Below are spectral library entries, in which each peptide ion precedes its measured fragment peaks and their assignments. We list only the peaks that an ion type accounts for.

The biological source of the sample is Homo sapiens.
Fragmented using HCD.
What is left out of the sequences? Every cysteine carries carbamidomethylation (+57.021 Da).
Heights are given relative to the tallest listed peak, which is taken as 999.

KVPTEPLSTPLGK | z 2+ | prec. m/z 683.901
129.103	702	y1-H2O
147.113	29	y1
171.113	51	int(LG)
181.097	68	int(PT-H2O)
199.108	110	int(PT)
204.135	107	y2
210.160	42	b2-H2O
211.145	33	b2-NH3
228.171	152	b2
310.140	167	int(PTE-H2O)
328.150	174	int(PTE)
406.748	38	y8(2+)
414.271	208	y4
515.320	49	y5
538.286	35	b5-NH3
555.314	16	b5
561.318	51	y11-H2O(2+)
570.320	999	y11(2+)
602.353	77	y6
619.854	87	y12(2+)
715.436	16	y7
812.488	590	y8
923.521	15	y9-H2O
941.528	133	y9
953.530	31	b9
1042.577	159	y10
1121.615	38	y11-H2O
1139.631	799	y11
1163.668	34	b11
1238.705	48	y12
Conf.: confident

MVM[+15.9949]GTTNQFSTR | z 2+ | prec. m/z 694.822
120.081	33	imm(F)
175.120	64	y1
203.122	331	a2
205.065	64	int(M[+15.9949]G)
219.117	455	int(VM[+15.9949]-CO)
231.117	222	b2
247.112	295	int(VM[+15.9949])
276.167	46	y2
363.200	176	y3
378.152	209	b3
510.269	185	y4
570.761	72	y10-H2O(2+)
579.764	44	y10(2+)
580.266	48	y10(2+) 13C
638.324	45	y5
662.823	120	p-CH4SO(2+)
752.379	211	y6
853.422	427	y7
954.463	183	y8
993.484	122	y9-H2O
994.471	52	y9-NH3
1011.491	999	y9
1094.528	159	y10-CH4SO
1158.531	221	y10
Conf.: probable
Runners-up: M[+15.9949]VMGTTNQFSTR - unlikely